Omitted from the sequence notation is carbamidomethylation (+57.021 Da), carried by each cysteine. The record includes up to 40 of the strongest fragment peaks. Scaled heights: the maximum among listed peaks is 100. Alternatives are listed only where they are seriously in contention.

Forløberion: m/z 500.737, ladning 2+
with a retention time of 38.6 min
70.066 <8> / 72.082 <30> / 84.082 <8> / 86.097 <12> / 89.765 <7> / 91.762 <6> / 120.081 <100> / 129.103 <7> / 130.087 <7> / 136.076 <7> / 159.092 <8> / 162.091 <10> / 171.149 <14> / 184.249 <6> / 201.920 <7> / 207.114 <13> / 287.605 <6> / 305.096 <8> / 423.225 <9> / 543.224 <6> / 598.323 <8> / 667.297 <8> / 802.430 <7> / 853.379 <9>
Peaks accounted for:
423.225	y3 +FEK
667.297	y5 +ED
853.379	y7 +SV
129.103	y1-18
130.087	y1-17
207.114	a2
72.082	Imm-V
84.082	Imm-K-17
120.081	Imm-F
Candidate: FSVEDFEK, high
PTMs: none; Chemical formula: C46H65N9O16; Protein match: Rds1 protein (SMACR_08763, A0A8S8ZGN4); Position in protein: 148-155; Taxon: Sordaria macrospora; Neutral mass: 999.459 Da; Residues whose order the peaks leave open: S2-V3, E4-D5, F6-K8

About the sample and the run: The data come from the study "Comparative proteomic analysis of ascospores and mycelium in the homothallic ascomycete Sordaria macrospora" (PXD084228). Sample organism: Sordaria macrospora. Sample conditions: genotype: wild type; medium: SWG medium. Digestion protease: trypsin. Instrument = Q Exactive HF; fragmentation = HCD.